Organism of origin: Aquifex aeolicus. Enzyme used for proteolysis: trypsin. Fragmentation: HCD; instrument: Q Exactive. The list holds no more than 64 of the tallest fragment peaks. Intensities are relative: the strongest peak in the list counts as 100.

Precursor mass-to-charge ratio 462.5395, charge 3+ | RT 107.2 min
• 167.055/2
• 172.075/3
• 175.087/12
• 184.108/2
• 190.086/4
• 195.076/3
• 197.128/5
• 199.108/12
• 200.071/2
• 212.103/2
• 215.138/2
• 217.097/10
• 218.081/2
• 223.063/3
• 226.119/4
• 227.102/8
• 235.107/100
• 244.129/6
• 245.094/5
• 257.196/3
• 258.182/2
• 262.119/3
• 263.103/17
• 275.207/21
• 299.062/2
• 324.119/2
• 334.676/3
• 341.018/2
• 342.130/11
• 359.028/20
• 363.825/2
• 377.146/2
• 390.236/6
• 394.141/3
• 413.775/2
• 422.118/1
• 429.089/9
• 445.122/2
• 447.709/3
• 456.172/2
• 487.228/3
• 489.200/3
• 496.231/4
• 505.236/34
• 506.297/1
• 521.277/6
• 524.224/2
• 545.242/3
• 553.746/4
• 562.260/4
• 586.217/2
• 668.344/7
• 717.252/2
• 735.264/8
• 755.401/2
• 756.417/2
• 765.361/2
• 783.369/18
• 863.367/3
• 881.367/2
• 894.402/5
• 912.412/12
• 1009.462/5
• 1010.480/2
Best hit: DFNPEDFMDKK (confident, 99%)
Mods: none | Calculated mass: 1384.5969 Da | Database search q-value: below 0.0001 | Protein: 3-oxoacyl-[acyl-carrier-protein] synthase 2 (fabF, O67612) | Taxon: Aquifex aeolicus | Measured neutral mass: 1384.597 Da | Order taken from the database: D1-F2
Assignments: {"int NP-CO": 184.108, "int PE-CO": 199.108, "int NP": 212.103, "int PE": 227.102, "a2": 235.107, "int DK": 244.129, "b2-H2O": 245.094, "y2-H2O": 257.196, "y2-NH3": 258.182, "int FN": 262.119, "b2": 263.103, "y2": 275.207, "int PED-H2O": 324.119, "y5^2": 334.676, "int PED": 342.130, "b3": 377.146, "y3": 390.236, "int DFM": 394.141, "y7-H2O^2": 447.709, "int NPED": 456.172, "int PEDF": 489.200, "y8-H2O^2": 496.231, "y8^2": 505.236, "y4": 521.277, "y9-NH3^2": 553.746, "y9^2": 562.260, "b5-NH3": 586.217, "y5": 668.344, "int PEDFMD": 735.264, "y6-H2O": 765.361, "y6": 783.369, "y7-H2O": 894.402, "y7": 912.412, "y8": 1009.462}